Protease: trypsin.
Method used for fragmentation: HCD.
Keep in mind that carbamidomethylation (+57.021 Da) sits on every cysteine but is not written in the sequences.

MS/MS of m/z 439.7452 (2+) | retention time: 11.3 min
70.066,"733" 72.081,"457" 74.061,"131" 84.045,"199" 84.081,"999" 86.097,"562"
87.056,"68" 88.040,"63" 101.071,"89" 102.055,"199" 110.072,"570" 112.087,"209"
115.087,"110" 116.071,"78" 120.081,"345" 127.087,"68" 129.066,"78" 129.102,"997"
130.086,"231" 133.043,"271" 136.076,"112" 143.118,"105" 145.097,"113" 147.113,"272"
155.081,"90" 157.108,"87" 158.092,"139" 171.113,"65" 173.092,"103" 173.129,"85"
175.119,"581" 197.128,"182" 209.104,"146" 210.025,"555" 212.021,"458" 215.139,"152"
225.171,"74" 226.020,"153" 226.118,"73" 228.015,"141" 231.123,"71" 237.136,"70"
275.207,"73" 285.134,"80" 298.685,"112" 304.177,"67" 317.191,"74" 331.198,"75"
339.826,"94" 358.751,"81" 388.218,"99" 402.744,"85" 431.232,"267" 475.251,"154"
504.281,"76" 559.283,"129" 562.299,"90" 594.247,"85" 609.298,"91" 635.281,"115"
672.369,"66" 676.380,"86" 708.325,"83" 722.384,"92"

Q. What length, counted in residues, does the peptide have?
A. 7 residues.

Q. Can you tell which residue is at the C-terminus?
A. R, arginine.

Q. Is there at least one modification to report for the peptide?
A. None.

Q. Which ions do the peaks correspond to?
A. 175.12 = y1 +R; 317.19 = y3 +AA; 609.30 = y5 +YE; 722.38 = y6 +I; 562.30 = b4; 157.11 = y1-H2O; 158.09 = y1-NH3; 431.23 = p-NH3^2+; 84.05 = imm(E-H2O); 86.10 = imm(L/I); 102.06 = imm(E); 112.09 = imm(R-NH3); 136.08 = imm(Y)

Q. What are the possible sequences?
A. RIYEAAR, probability 0.98

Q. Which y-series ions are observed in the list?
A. y1, y3, y5 and y6.

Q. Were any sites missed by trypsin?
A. missed=1; after R1.